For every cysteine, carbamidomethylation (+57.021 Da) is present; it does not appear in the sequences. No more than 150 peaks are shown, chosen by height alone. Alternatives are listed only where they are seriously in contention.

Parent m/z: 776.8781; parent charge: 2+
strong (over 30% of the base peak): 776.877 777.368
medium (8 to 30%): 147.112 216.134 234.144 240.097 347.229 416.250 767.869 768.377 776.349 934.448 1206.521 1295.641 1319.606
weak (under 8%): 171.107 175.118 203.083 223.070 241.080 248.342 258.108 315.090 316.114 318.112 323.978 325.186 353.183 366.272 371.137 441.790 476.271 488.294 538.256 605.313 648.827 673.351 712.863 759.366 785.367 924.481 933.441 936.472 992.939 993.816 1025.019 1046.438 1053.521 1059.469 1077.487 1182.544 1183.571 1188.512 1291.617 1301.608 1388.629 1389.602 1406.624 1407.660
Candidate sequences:
1. EQLEERYEELSK (confidence 99%)
Mods: none
Elemental formula: C66H105N17O26
Monoisotopic mass: 1551.7417 Da
Precursor error: -0.0 ppm
Explained intensity: 61%
Cleavages seen: 10 of 11
Protein: Acetyl-CoA carboxylase (pod-2, H2L0M0)
Order not shown by the fragments: E1-Q2
Peak annotations:
147.112: y1
216.134: y2-H2O
234.144: y2
240.097: b2-H2O
241.080: b2-NH3
258.108: b2
347.229: y3
353.183: b3-H2O
476.271: y4
605.313: y5
767.869: parent-H2O^2
768.377: parent-H2O^2 13C
776.877: parent^2
785.367: b6
924.481: y7
1053.521: y8
1059.469: b8-H2O
1077.487: b8
1182.544: y9
1188.512: b9-H2O
1206.521: b9
1291.617: a10
1295.641: y10
1301.608: b10-H2O
1319.606: b10
1388.629: b11-H2O
1389.602: b11-NH3
1406.624: b11

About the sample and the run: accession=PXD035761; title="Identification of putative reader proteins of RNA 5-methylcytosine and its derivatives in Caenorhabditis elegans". Source organism: Caenorhabditis elegans. Sample details: material: whole worm lysate, RNA bait pulldown; time: gravid adult; medium: NGM plates with E. coli HB101. Proteins were cut into peptides with trypsin. Acquisition was done on Q Exactive. Fragments with a clear isotope pattern were recalculated as singly charged ions.